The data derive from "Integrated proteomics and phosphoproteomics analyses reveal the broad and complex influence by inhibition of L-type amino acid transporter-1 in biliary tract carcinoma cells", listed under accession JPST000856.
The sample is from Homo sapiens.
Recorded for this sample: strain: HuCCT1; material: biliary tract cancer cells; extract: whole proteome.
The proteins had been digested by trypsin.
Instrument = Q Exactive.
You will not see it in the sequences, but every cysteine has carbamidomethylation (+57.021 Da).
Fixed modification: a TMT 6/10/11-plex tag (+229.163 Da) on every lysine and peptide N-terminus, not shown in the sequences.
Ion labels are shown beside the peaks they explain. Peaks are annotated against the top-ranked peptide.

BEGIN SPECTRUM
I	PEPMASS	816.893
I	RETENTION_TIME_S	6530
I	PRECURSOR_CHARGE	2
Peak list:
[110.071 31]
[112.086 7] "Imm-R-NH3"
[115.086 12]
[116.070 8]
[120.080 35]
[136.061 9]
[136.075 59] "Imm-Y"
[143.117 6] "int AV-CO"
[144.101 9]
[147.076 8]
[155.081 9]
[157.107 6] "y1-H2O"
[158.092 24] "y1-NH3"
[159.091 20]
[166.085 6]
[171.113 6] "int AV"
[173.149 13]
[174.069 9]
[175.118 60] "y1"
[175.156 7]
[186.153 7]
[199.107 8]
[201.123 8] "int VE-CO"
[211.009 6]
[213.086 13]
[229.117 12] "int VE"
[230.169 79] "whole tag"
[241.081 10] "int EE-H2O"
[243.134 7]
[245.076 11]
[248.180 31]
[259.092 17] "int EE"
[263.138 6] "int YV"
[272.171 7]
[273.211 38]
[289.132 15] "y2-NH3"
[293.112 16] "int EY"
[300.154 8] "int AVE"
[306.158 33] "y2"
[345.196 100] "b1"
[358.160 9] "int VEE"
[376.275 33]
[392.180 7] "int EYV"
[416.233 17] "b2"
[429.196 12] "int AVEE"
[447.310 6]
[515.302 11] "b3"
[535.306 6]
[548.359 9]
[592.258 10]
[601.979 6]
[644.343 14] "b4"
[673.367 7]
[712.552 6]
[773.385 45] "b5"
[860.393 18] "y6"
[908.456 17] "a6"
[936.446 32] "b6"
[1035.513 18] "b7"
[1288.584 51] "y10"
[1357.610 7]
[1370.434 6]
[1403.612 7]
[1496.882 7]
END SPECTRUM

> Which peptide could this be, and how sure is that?
N[+0.9840]AVEEYVYEMR
Posterior probability: 99%

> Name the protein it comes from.
Heat shock 70 kDa protein 4 (HSPA4, P34932), residues 619 to 629.

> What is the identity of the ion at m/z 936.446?
The ion b6 accounts for m/z 936.446: the first 6 residues (NAVEEY), charge 1+.

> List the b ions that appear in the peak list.
b1, b2, b3, b4, b5, b6 and b7.